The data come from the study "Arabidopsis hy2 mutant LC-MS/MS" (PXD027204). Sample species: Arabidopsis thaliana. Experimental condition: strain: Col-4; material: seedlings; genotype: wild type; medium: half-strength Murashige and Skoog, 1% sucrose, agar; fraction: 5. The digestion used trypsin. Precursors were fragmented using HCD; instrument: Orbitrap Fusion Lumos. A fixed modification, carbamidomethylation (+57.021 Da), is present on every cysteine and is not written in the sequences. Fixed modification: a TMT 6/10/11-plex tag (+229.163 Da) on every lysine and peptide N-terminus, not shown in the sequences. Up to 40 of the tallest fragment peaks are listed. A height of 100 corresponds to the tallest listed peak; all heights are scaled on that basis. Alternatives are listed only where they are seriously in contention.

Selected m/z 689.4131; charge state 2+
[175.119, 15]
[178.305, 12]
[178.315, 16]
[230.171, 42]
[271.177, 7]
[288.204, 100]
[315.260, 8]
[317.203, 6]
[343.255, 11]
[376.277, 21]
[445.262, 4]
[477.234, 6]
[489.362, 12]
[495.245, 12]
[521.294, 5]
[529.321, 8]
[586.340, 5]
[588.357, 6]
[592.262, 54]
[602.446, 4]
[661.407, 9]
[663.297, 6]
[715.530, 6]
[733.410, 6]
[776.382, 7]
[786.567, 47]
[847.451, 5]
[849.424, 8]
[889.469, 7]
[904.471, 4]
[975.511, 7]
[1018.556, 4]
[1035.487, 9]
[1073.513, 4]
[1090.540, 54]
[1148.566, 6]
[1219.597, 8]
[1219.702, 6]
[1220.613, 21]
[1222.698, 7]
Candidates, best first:
#1 SCN(deam)ALLLK (99%)
Error: +1.0 ppm; Intensity explained: 37%; Neutral mass: 1376.812 Da; Order not fixed by the main ion series: none
Annotation:
[175.119, 15] <none>
[178.305, 12] <none>
[178.315, 16] <none>
[230.171, 42] <intact tag>
[271.177, 7] <none>
[288.204, 100] <none>
[315.260, 8] <none>
[317.203, 6] <b1+>
[343.255, 11] <none>
[376.277, 21] <y1+>
[445.262, 4] <none>
[477.234, 6] <b2+>
[489.362, 12] <y2+>
[495.245, 12] <none>
[521.294, 5] <none>
[529.321, 8] <none>
[586.340, 5] <none>
[588.357, 6] <none>
[592.262, 54] <b3+>
[602.446, 4] <y3+>
[661.407, 9] <none>
[663.297, 6] <b4+>
[715.530, 6] <y4+>
[733.410, 6] <none>
[776.382, 7] <b5+>
[786.567, 47] <y5+>
[847.451, 5] <none>
[849.424, 8] <none>
[889.469, 7] <b6+>
[904.471, 4] <none>
[975.511, 7] <none>
[1018.556, 4] <none>
[1035.487, 9] <none>
[1073.513, 4] <none>
[1090.540, 54] <none>
[1148.566, 6] <none>
[1219.597, 8] <none>
[1219.702, 6] <none>
[1220.613, 21] <none>
[1222.698, 7] <none>